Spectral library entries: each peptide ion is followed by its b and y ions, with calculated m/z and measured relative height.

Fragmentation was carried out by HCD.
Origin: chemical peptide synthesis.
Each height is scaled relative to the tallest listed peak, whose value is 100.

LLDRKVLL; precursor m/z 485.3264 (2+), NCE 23
132.102, 23.0 = y1+
227.175, 20.0 = b2+
245.186, 36.0 = y2+
342.202, 10.0 = b3+
363.237, 7.0 = b6++
372.242, 10.0 = y6++
419.779, 100.0 = b7++
428.784, 43.0 = y7++
626.398, 10.0 = b5+
628.450, 8.0 = y5+
725.467, 59.0 = b6+
743.477, 25.0 = y6+
838.551, 7.0 = b7+
856.561, 16.0 = y7+

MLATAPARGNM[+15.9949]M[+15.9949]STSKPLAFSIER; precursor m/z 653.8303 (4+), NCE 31
175.119, 14.0 = y1+
245.132, 56.0 = b2+
304.162, 1.0 = y2+
316.169, 18.0 = b3+
417.217, 4.0 = b4+
466.764, 19.0 = y8++
488.254, 2.0 = b5+
504.278, 8.0 = y4+
530.811, 7.0 = y9++
565.776, 3.0 = b11++
574.327, 2.0 = y10++
624.851, 1.0 = y11++
651.346, 15.0 = y5+
654.658, 6.0 = b19+++
668.367, 4.0 = y12++
676.672, 1.0 = y18+++
703.681, 3.0 = b20+++
709.022, 34.0 = y19+++
722.383, 19.0 = y6+
732.702, 13.0 = y20+++
741.885, 2.0 = y13++
766.384, 22.0 = y21+++
790.063, 49.0 = y22+++
815.402, 2.0 = y14++
827.758, 6.0 = y23+++
835.467, 9.0 = y7+
840.897, 2.0 = b16++
932.520, 100.0 = y8+
983.509, 2.0 = b10+
1014.504, 2.0 = y18++
1060.615, 4.0 = y9+
1063.030, 4.0 = y19++
1098.549, 2.0 = y20++
1130.545, 3.0 = b11+
1147.647, 6.0 = y10+
1248.695, 2.0 = y11+

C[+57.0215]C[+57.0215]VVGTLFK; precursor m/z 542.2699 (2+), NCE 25
147.113, 17.0 = y1+
294.181, 18.0 = y2+
321.069, 56.0 = b2+
407.265, 6.0 = y3+
420.137, 52.0 = b3+
462.255, 6.0 = y8++
508.313, 5.0 = y4+
519.205, 20.0 = b4+
565.334, 73.0 = y5+
664.403, 89.0 = y6+
763.471, 100.0 = y7+
790.359, 3.0 = b7+
923.502, 14.0 = y8+
937.427, 3.0 = b8+

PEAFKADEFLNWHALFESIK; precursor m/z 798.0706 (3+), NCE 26
147.113, 53.3 = y1+
227.103, 60.0 = b2+
260.197, 13.3 = y2+
298.140, 66.7 = b3+
347.229, 33.3 = y3+
445.208, 33.3 = b4+
472.764, 40.0 = y8++
476.271, 13.3 = y4+
565.803, 20.0 = y9++
573.303, 26.7 = b5+
574.785, 13.3 = b10++
622.825, 20.0 = y10++
623.340, 46.7 = y5+
631.806, 20.0 = b11++
644.340, 13.3 = b6+
679.367, 6.7 = y11++
724.846, 6.7 = b12++
736.424, 33.3 = y6+
752.901, 6.7 = y12++
759.367, 13.3 = b7+
793.375, 100.0 = b13++
807.461, 80.0 = y7+
817.422, 20.0 = y13++
828.894, 20.0 = b14++
874.936, 13.3 = y14++
885.436, 13.3 = b15++
888.410, 6.7 = b8+
910.454, 46.7 = y15++
944.520, 60.0 = y8+
974.502, 33.3 = y16++
1023.491, 13.3 = b17++
1035.478, 13.3 = b9+
1048.036, 20.0 = y17++
1067.007, 13.3 = b18++
1083.555, 26.7 = y18++
1130.599, 20.0 = y9+
1148.562, 26.7 = b10+
1244.642, 13.3 = y10+
1262.605, 13.3 = b11+
1448.684, 6.7 = b12+

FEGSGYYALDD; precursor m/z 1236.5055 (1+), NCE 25
249.072, 3.0 = y2+
277.118, 6.0 = b2+
334.140, 9.0 = b3+
362.156, 16.0 = y3+
421.172, 3.0 = b4+
433.193, 10.0 = y4+
478.193, 6.0 = b5+
596.256, 68.0 = y5+
641.257, 45.0 = b6+
759.320, 31.0 = y6+
804.320, 66.0 = b7+
816.341, 10.0 = y7+
875.357, 100.0 = b8+
903.373, 9.0 = y8+
960.395, 59.0 = y9+
988.441, 89.0 = b9+
1089.437, 6.0 = y10+
1103.468, 65.0 = b10+

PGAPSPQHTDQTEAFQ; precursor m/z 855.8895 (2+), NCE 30
147.076, 100.0 = y1+
155.081, 26.0 = b2+
226.119, 56.0 = b3+
294.145, 94.0 = y2+
323.171, 5.0 = b4+
365.182, 9.0 = y3+
410.203, 27.0 = b5+
494.225, 5.0 = y4+
494.728, 6.0 = b10++
507.256, 2.0 = b6+
558.757, 13.0 = b11++
595.272, 6.0 = y5+
609.281, 14.0 = b12++
635.315, 12.0 = b7+
651.291, 5.0 = y11++
673.802, 60.0 = b13++
709.321, 73.0 = b14++
723.331, 2.0 = y6+
743.334, 6.0 = y13++
772.374, 20.0 = b8+
782.855, 11.0 = b15++
873.421, 9.0 = b9+
939.405, 2.0 = y8+
988.448, 16.0 = b10+
1076.464, 7.0 = y9+
1116.507, 13.0 = b11+
1217.555, 6.0 = b12+
1301.576, 8.0 = y11+
1346.597, 18.0 = b13+
1417.634, 35.0 = b14+
1485.661, 5.0 = y13+
1564.703, 9.0 = b15+

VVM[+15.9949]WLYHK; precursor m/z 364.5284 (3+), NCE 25
147.113, 12.0 = y1+
199.144, 11.0 = b2+
224.121, 2.0 = y3++
284.172, 20.0 = y2+
346.180, 15.0 = b3+
373.703, 6.0 = y5++
447.221, 100.0 = y6++
496.755, 91.0 = y7++
532.259, 3.0 = b4+
560.319, 26.0 = y4+
645.343, 2.0 = b5+
746.398, 61.0 = y5+
893.434, 9.0 = y6+

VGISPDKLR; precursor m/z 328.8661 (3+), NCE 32
157.097, 16.0 = b2+
175.119, 73.0 = y1+
288.203, 23.0 = y2+
314.692, 86.0 = y5++
358.208, 31.0 = y6++
416.298, 89.0 = y3+
443.261, 6.0 = y8++
454.266, 5.0 = b5+
531.325, 64.0 = y4+
628.378, 100.0 = y5+
697.388, 10.0 = b7+
715.410, 89.0 = y6+

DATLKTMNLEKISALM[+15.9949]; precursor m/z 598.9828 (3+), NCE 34
166.053, 100.0 = y1+
187.071, 15.0 = b2+
279.137, 18.0 = y2+
288.119, 17.0 = b3+
350.174, 3.0 = y3+
401.203, 5.0 = b4+
437.206, 4.0 = y4+
494.760, 1.0 = b9++
529.298, 4.0 = b5+
550.291, 2.0 = y5+
623.329, 2.0 = b11++
630.346, 7.0 = b6+
678.385, 7.0 = y6+
679.871, 5.0 = b12++
697.873, 5.0 = y12++
754.415, 2.0 = y13++
758.906, 3.0 = b14++
761.386, 4.0 = b7+
804.939, 5.0 = y14++
807.428, 8.0 = y7+
875.429, 9.0 = b8+
920.512, 2.0 = y8+
988.513, 4.0 = b9+
1165.596, 2.0 = y10+

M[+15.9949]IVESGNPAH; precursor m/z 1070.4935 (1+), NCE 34
156.077, 62.0 = y1+
227.114, 12.0 = y2+
261.127, 21.0 = b2+
324.167, 100.0 = y3+
360.195, 21.0 = b3+
438.210, 13.0 = y4+
489.238, 6.0 = b4+
495.231, 11.0 = y5+
576.270, 3.0 = b5+
582.263, 17.0 = y6+
711.306, 9.0 = y7+
747.334, 4.0 = b7+
810.374, 11.0 = y8+
923.458, 6.0 = y9+